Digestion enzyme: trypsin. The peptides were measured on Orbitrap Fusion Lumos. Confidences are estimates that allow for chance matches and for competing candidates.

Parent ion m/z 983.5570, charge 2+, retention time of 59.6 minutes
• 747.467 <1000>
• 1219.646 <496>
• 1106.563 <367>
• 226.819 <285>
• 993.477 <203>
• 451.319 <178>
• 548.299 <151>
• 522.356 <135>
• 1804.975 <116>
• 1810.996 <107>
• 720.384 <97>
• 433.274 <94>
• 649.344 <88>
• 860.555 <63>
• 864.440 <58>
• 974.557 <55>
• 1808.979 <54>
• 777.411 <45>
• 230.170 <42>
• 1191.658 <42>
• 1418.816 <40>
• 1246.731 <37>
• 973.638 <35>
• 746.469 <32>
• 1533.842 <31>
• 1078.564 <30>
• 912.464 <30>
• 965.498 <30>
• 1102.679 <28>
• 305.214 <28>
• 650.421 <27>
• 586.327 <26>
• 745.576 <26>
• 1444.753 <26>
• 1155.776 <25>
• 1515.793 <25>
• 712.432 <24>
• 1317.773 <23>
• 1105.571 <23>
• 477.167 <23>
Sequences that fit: {"(+304.21)-QDTAGSELLPQAK(+304.21)": "confident, 99%"}
Formula: C73[13C]14H146N18[15N]4O28; Monoisotopic mass: 1965.1028 Da; Share of listed intensity explained: 80%; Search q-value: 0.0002
Peaks accounted for: 747.467: y4; 1219.646: b9; 1106.563: b8; 993.477: b7; 451.319: y1; 548.299: b2; 522.356: y2; 720.384: b4; 433.274: b1; 649.344: b3; 860.555: y5; 864.440: b6; 974.557: prec-H2O(2+); 777.411: b5; 1191.658: a9; 1418.816: y11; 1246.731: y9; 973.638: y6; 1533.842: y12; 1078.564: a8; 1102.679: y7; 305.214: whole tag; 650.421: y3; 1444.753: b11; 1515.793: b12; 1317.773: y10